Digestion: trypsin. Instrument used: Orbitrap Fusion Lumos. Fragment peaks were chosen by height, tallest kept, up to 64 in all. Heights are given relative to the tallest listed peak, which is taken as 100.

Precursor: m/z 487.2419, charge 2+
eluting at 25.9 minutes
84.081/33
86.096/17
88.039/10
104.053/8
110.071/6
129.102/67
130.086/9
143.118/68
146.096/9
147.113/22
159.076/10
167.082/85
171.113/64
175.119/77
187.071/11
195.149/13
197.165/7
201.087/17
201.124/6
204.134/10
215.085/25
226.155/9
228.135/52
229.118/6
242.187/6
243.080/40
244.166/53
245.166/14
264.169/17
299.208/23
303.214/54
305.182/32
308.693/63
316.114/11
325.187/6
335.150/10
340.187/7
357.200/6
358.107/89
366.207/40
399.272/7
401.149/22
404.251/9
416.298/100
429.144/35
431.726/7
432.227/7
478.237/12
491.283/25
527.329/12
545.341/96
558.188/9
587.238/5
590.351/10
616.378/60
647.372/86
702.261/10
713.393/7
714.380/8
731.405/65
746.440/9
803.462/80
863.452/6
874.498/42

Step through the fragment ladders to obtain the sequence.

Given a precursor m/z of 487.2419 and a charge of 2+, the neutral mass equals 972.469 Da.

y ladder (C-terminus first), start = water + proton (19.018):
y1 175.119: +156.101 = R
y2 303.214: +128.095 = K
y3 416.298: +113.084 = L/I
y4 545.341: +129.043 = E
y5 616.378: +71.037 = A
y6 731.405: +115.027 = D
Final y -> MH+: 242.07 = residues not identified by this step

b fragments, read from the N-terminus, starting with one proton (1.007):
b 243.080: +242.073 = residues not identified by this step
b 358.107: +115.027 = D
b 429.144: +71.037 = A
b 558.188: +129.044 = E
What remains between the final b ion and the whole peptide (MH+, less water)? 397.28 = residues not identified by this step

Together the steps give <242.073>DAELKR, with each open stretch written as its mass. Leu and Ile weigh the same, so both are written L.

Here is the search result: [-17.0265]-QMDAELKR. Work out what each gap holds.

[-17.0265]-QM accounts for the 242.073 gap (calc. 242.073).
Peptide mass: 972.470 Da (calculated).

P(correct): 99%
Peaks accounted for:
y1	175.119
y2	303.214
y3	416.298
y4	545.341
y5	616.378
y5^2	308.693
y6	731.405
y6^2	366.207
y7^2	431.726
b2	243.080
b3	358.107
b4	429.144
b5	558.188
y3-17	399.272
y4-18	527.329
y4-18^2	264.169
y6-18	713.393
y6-17	714.380
y6-18^2	357.200
a2	215.085
a4	401.149
precursor-18^2	478.237
internal-DA-28	159.076
internal-DA	187.071
internal-AE	201.087
internal-LK	242.187
internal-DAE	316.114
immonium K-17	84.081
immonium L/I	86.096
immonium D	88.039
immonium M	104.053
y7^2 13C	432.227
Likely also present: VAGVGVSVTGK, 2+, precursor 487.29. Ions: y1 147.113, b2 171.113, y2 204.134, b3 228.135, y3 305.182, y4 404.251, y5 491.283, y6 590.351, y7 647.372, y8 746.440, y9 803.462, y10 874.498